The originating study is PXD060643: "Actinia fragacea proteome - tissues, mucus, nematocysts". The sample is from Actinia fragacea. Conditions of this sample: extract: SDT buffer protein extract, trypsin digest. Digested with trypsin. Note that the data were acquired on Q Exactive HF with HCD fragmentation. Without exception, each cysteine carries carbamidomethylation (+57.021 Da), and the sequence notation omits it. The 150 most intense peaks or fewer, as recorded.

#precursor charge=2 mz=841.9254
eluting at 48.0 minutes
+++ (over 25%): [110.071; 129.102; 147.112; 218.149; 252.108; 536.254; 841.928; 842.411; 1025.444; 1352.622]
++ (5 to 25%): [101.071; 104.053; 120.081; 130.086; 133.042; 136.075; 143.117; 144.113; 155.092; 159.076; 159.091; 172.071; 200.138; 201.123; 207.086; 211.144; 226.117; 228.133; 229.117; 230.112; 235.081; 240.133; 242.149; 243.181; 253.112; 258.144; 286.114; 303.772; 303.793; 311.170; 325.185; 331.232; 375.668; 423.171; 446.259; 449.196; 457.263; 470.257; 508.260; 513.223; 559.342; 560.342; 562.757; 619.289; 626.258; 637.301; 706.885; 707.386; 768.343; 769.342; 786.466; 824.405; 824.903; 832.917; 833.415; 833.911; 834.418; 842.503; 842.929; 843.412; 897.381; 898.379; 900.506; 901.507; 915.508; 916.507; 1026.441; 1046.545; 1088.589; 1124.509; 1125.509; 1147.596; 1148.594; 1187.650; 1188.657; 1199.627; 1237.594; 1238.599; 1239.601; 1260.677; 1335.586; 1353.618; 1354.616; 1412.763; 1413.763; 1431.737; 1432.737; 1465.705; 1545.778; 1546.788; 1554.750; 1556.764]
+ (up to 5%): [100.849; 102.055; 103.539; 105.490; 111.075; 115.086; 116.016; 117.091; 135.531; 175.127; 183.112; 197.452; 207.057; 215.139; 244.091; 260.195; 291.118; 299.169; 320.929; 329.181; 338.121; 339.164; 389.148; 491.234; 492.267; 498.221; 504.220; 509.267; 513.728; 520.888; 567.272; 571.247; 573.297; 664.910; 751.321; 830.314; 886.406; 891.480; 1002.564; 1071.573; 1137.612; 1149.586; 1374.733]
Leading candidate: HNGNITMEQVIDIAK (secure)
PTMs: none
Formula: C71H119N21O24S
Monoisotopic mass: 1681.8458 Da
Mass error: -5.6 ppm
Cleavages seen: 14 of 14
From protein: Large ribosomal subunit protein uL11 (LOC116308597, A0A6P8J5F6)
Protein positions: 100-114
Order taken from the database: none
Explained peaks: y_1+ = 147.112, y_2+ = 218.149, y_3+ = 331.232, y_4+ = 446.259, y_5+ = 559.342, y_7+ = 786.466, y_8+ = 915.508, y_9+ = 1046.545, y_10+ = 1147.596, y_11+ = 1260.677, y_12+ = 1374.733, y_13+ = 1431.737, y_14+ = 1545.778, b_2+ = 252.108, b_4+ = 423.171, b_5+ = 536.254, b_6+ = 637.301, b_7+ = 768.343, b_8+ = 897.381, b_8++ = 449.196, b_9+ = 1025.444, b_9++ = 513.223, b_10+ = 1124.509, b_10++ = 562.757, b_11+ = 1237.594, b_12+ = 1352.622, b_13+ = 1465.705, y_1-H2O+ = 129.102, y_1-NH3+ = 130.086, y_2-H2O+ = 200.138, y_2-NH3+ = 201.123, b_2-NH3+ = 235.081, b_3-H2O+ = 291.118, b_6-H2O+ = 619.289, b_7-NH3+ = 751.321, b_7-H2O++ = 375.668, b_9-H2O++ = 504.220, b_12-NH3+ = 1335.586, a_5+ = 508.260, prec-H2O++ = 832.917, prec-NH3++ = 833.415, prec++ = 841.928, NG internal = 172.071, IT internal = 215.139, NI internal = 228.133, ID internal = 229.117, NGN internal = 286.114, NIT-H2O internal = 311.170, NIT internal = 329.181, MEQ internal = 389.148, EQVI internal = 470.257, Q immonium = 101.071, E immonium = 102.055, M immonium = 104.053, H immonium = 110.071, H immonium isotope = 111.075, b_2+ isotope = 253.112, a_5+ isotope = 509.267, b_9++ isotope = 513.728, y_5+ isotope = 560.342, b_7+ isotope = 769.342, prec-NH3++ isotope = 833.911, prec-NH3++ 2nd isotope = 834.418, b_8+ isotope = 898.379, y_8+ isotope = 916.507, b_9+ isotope = 1026.441, b_10+ isotope = 1125.509, y_10+ isotope = 1148.594, b_11+ isotope = 1238.599, b_11+ 2nd isotope = 1239.601, b_12+ isotope = 1353.618, b_12+ 2nd isotope = 1354.616, y_13+ isotope = 1432.737, y_14+ isotope = 1546.788